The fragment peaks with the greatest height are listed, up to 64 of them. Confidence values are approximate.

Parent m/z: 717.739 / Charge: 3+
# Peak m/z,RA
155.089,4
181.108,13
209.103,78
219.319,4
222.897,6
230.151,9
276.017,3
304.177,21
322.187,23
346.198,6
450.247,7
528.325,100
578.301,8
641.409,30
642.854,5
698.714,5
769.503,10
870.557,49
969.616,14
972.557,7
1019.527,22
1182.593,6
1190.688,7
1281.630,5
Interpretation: HAIQQLEAAGYVTKLPAKGR
Chance of being right: 99%
Molecular formula: C96H159N29O27
Monoisotopic mass: 2150.1960 Da
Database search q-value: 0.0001
Species: Nitrososphaera viennensis
Order taken from the database: H1-A2, E7-G10, P16-R20
Fragment annotation: 528.33 [y5], 641.41 [y6], 769.50 [y7], 870.56 [y8], 969.62 [y9], 209.10 [b2], 322.19 [b3], 450.25 [b4], 578.30 [b5], 346.20 [b6^2], 1019.53 [b10], 1182.59 [b11], 304.18 [b3-H2O], 181.11 [a2], 230.15 [TK internal]

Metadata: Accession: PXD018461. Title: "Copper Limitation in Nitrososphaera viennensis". The sample comes from Nitrososphaera viennensis EN76. The sample: strain: EN76; material: cells; treatment: copper limitation (TETA chelator); time: 13 days; extract: TRIzol protein extract. Proteins were proteolysed with trypsin. The mass spectrometer was Q Exactive Plus. Fragment m/z values are singly charged equivalents where a charge could be assigned, and as recorded otherwise.